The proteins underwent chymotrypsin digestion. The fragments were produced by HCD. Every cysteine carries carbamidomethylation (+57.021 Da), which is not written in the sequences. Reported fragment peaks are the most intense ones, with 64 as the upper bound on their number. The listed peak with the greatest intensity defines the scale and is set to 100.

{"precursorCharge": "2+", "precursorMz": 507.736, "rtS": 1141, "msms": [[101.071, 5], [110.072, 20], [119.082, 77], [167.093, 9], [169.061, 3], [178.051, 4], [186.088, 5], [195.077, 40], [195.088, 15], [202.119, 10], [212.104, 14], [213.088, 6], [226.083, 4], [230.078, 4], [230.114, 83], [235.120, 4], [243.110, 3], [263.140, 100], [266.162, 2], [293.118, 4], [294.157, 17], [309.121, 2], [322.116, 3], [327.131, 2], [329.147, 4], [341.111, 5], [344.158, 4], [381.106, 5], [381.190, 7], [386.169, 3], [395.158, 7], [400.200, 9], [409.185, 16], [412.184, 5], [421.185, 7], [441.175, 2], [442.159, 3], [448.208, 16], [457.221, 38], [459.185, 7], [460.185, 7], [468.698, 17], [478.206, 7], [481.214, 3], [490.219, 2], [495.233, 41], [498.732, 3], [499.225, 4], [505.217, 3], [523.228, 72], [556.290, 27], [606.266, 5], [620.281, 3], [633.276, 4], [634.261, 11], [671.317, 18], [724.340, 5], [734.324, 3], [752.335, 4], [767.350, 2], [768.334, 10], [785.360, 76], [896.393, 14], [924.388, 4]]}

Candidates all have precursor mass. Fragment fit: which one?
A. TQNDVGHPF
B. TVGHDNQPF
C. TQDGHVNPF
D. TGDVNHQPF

TQNDVGHPF, listed as A.

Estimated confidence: confident
Peak assignments:
263.14  y2
230.11  b2
785.36  y7
457.22  y4
556.29  y5
110.07  immonium H
671.32  y6
294.16  int. VGH
409.19  int. DVGH
448.21  y8-H2O++
195.09  int. GH
212.10  b2-H2O
896.39  y8-NH3
768.33  y7-NH3
202.12  a2
167.09  int. GH-CO
400.20  y3
459.19  b4
213.09  b2-NH3
101.07  immonium Q
724.34  a7
344.16  b3
752.34  b7
499.23  prec-NH3++
329.15  int. NDV
230.08  int. ND
235.12  int. HP
734.32  b7-H2O
243.11  int. QN
442.16  b4-NH3
498.73  prec-H2O++
386.17  int. NDVG
767.35  y7-H2O
441.18  b4-H2O
327.13  b3-NH3